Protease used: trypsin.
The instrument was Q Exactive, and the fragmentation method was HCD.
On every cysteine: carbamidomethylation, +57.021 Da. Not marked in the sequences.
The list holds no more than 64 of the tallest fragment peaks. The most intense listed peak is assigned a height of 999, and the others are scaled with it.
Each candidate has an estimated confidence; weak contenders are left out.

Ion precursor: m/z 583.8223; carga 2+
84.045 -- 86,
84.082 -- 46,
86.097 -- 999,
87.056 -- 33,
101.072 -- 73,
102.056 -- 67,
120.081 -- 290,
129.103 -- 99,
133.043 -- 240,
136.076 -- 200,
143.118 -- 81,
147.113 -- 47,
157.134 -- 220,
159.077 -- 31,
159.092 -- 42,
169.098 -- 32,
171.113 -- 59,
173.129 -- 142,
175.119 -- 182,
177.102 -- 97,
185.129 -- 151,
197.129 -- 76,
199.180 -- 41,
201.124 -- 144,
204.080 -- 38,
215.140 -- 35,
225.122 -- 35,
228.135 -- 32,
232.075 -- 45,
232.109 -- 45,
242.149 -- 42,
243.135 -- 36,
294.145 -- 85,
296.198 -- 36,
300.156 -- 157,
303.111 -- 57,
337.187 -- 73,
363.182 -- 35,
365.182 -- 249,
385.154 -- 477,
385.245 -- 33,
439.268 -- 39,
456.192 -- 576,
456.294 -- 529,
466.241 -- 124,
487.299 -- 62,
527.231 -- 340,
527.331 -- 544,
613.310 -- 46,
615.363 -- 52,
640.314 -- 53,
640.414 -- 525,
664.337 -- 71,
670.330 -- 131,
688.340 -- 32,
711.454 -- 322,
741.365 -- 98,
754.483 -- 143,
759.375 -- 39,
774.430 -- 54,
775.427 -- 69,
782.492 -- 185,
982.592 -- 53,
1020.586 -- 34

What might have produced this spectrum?
(pyro)-QICAALAPALR [0.99]

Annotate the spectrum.
ion	m/z
y1	175.119
y4	456.294
y5	527.331
y6	640.414
y7	711.454
y8	782.492
b2	225.122
b3	385.154
b4	456.192
b5	527.231
b6	640.314
y4-NH3	439.268
a1	84.045
a2	197.129
AL-CO internal	157.134
AP internal	169.098
AL internal	185.129
CA-CO internal	204.080
CA internal	232.075
CAA internal	303.111
Imm-L/I	86.097
Imm-Q	101.072
Imm-C(cam)	133.043

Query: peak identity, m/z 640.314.
Peak at m/z 640.314, assigned b6: the first 6 residues (QICAAL), charge 1+.

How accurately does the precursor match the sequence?
The calculated m/z is 583.8212, so the error is +2.0 ppm.

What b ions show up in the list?
b2, b3, b4, b5 and b6.

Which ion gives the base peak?
At m/z 86.097: Imm-L/I, corresponding to the immonium ion of leucine or isoleucine.